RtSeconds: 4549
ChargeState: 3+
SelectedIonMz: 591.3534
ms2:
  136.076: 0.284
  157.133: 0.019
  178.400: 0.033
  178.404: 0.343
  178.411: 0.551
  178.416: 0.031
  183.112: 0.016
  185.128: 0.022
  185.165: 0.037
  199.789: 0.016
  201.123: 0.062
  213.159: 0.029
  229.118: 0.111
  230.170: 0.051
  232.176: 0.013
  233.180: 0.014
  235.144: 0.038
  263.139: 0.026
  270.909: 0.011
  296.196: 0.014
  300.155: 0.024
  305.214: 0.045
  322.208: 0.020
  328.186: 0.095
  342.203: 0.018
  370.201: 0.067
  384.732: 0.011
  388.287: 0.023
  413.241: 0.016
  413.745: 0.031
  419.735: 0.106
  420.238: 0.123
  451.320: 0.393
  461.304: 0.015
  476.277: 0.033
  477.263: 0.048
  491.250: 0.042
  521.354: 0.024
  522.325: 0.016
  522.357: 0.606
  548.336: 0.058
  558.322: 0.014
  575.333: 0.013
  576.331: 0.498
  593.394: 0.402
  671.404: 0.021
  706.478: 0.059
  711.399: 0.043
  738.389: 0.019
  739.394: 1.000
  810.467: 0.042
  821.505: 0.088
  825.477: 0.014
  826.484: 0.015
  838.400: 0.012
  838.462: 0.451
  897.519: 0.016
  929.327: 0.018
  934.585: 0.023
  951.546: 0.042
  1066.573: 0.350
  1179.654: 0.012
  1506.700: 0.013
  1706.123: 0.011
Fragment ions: Imm-Y 136.076; int LA-CO 157.133; int LA 185.128; int VL-CO 185.165; int LD-CO 201.123; int VL 213.159; int LD 229.118; int VY-CO 235.144; int VY 263.139; int DLA 300.155; tag ion 305.214; int VLD 328.186; int LDL 342.203; int LDLA 413.241; b1 420.238; y1 451.320; b2 477.263; int YVLD 491.250; y2 522.357; a3 548.336; b3-H2O 558.322; b3 576.331; y3 593.394; y4 706.478; a4 711.399; b4 739.394; a5 810.467; y5 821.505; b5 838.462; y6 934.585; b6 951.546; b7 1066.573; b8 1179.654
Proposed peptides: {"[+304.2071]-DGVYVLDLAAK[+304.2071]": "very high"}
Molecular formula: C69[13C]14H136N14[15N]4O23
Calculated mass: 1771.0377 Da
Mass error: +0.4 ppm
Intensity explained: 76%
Bond coverage: 10 of 10
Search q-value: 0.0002
Precursor neutral mass: 1771.038 Da
Order not fixed by the main ion series: none

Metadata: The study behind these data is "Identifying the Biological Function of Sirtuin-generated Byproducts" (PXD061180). The analysed material came from Homo sapiens. Experimental condition: strain: HCT116; material: cell lysate; extract: soluble fraction after 48-58 °C heat gradient; multiplexed treatments: water control, O-acetyl-ADP-ribose, ADP-ribose, nicotinamide, NAD, AMP (1 mM each). Peptides were produced with trypsin as the protease. These are HCD spectra acquired on Orbitrap Fusion Lumos.